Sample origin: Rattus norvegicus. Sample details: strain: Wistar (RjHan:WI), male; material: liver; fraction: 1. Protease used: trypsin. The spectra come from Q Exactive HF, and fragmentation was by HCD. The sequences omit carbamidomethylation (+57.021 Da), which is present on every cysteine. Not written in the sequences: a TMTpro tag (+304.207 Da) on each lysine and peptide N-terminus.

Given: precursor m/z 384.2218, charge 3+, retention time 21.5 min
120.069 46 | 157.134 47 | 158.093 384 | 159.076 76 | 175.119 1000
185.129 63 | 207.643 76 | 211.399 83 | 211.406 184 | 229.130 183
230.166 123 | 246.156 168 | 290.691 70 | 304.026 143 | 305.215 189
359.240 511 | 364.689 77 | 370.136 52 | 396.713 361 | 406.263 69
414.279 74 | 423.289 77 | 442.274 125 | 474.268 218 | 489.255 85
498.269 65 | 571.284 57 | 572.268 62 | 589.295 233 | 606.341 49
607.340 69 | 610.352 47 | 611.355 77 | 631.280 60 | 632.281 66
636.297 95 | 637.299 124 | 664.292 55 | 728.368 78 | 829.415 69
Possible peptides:
1) TRDDLAR 99%
Modified residues: only the fixed ones; Formula: C41[13C]7H84N14[15N]2O16; Stretches of unproven order: none
Annotated peaks:
120.069 46 ? | 157.134 47 internal LA-CO | 158.093 384 y1-NH3 | 159.076 76 ? | 175.119 1000 y1
185.129 63 internal LA | 207.643 76 ? | 211.399 83 ? | 211.406 184 ? | 229.130 183 y2-NH3
230.166 123 ? | 246.156 168 y2 | 290.691 70 ? | 304.026 143 ? | 305.215 189 tag ion
359.240 511 y3 | 364.689 77 y6-NH3 2+ | 370.136 52 ? | 396.713 361 b4 2+ | 406.263 69 b1
414.279 74 ? | 423.289 77 ? | 442.274 125 ? | 474.268 218 y4 | 489.255 85 ?
498.269 65 ? | 571.284 57 y5-H2O | 572.268 62 y5-NH3 | 589.295 233 y5 | 606.341 49 ?
607.340 69 ? | 610.352 47 ? | 611.355 77 ? | 631.280 60 ? | 632.281 66 ?
636.297 95 ? | 637.299 124 ? | 664.292 55 ? | 728.368 78 y6-NH3 | 829.415 69 ?